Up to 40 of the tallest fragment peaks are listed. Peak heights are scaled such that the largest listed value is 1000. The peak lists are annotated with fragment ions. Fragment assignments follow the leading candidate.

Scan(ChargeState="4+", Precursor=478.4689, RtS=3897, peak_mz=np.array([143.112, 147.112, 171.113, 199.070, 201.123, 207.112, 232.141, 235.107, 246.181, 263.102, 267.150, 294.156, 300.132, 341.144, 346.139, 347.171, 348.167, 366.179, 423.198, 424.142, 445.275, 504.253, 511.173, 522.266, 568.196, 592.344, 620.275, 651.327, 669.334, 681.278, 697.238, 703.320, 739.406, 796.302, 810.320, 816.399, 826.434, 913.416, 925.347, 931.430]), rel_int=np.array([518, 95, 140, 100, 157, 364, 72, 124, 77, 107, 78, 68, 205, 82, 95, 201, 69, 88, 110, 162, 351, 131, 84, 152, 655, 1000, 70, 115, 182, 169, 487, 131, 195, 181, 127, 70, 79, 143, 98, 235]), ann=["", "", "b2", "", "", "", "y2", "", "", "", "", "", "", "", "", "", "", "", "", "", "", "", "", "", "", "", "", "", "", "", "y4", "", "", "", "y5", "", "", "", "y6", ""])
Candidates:
  GLEVHGVFFDIGC(gsh)GR (40%)
  something else (60%)
Neutral mass: 1909.846 Da

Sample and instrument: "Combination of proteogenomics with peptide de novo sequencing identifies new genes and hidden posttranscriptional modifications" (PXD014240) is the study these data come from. The specimen is from Sordaria macrospora. Experimental condition: strain: R19027 (wild type); genotype: wild type; genome: PRJNA391581; material: mycelium; time: 7 days; medium: BMM liquid medium; method: trypsin digestion, pH 8. Proteins were digested with trypsin.